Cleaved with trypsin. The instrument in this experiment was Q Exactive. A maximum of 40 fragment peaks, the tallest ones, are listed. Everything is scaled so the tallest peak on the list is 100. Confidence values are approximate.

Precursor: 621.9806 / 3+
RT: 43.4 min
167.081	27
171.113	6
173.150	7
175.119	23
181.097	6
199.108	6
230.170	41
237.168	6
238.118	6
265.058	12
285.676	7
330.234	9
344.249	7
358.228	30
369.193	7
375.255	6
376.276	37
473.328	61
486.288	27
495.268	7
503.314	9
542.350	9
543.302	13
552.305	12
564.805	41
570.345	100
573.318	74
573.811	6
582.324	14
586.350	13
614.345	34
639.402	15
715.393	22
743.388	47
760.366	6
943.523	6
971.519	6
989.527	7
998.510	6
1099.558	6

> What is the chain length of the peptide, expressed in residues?
Residues: 12.

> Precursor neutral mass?
The m/z less the proton mass (1.00728), all multiplied by 3, is 1862.920 Da.

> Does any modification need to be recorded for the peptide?
Yes, a TMT 6/10/11-plex tag on the N-terminus, phosphorylation on S10 and a TMT 6/10/11-plex tag on K12.

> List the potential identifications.
1. [+229.1629]-QQQEPTGEPS[+79.9663]PK[+229.1629] | 0.99

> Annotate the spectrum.
y1 = 376.276 | y2 = 473.328 | y2 2+ = 237.168 | y4 2+ = 369.193 | b1 = 358.228 | b2 = 486.288 | b3 = 614.345 | b4 = 743.388 | b7 = 998.510 | y3-H3PO4 = 542.350 | y4-H3PO4 = 639.402 | a1 = 330.234 | a3 = 586.350 | a4 = 715.393 | tag ion = 230.170

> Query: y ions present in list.
y1, y2 and y4.

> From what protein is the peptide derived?
High mobility group protein HMGI-C (HMGA2, P52926), residues 35 to 46.